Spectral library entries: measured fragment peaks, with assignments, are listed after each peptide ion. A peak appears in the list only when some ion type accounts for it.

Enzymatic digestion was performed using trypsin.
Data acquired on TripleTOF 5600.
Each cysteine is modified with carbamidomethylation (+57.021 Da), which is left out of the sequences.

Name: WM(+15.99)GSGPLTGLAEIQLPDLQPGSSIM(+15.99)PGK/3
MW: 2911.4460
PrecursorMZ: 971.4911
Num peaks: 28
301.186 399 y3+
343.199 58 internal TGLA
371.195 70 internal EIQ
445.226 142 y9++
448.224 133 y4+
454.231 267 internal QLPD
648.341 86 y6+
745.327 74 b7+
846.376 58 b8+
889.435 999 y9+
903.419 54 b9+
965.817 61 p-NH3+++
998.487 53 b10-H2O+
1000.464 49 y10-NH3+
1016.482 82 b10+
1017.524 156 y10+
1087.527 79 b11+
1130.592 53 y11+
1198.577 57 b12-H2O+
1216.577 307 b12+
1311.634 69 b13-H2O+
1329.648 223 b13+
1342.678 717 y13+
1455.740 107 y14+
1457.712 74 b14+
1552.767 57 b15-H2O+
1570.790 549 b15+
1583.796 136 y15+
Est. probability: 98%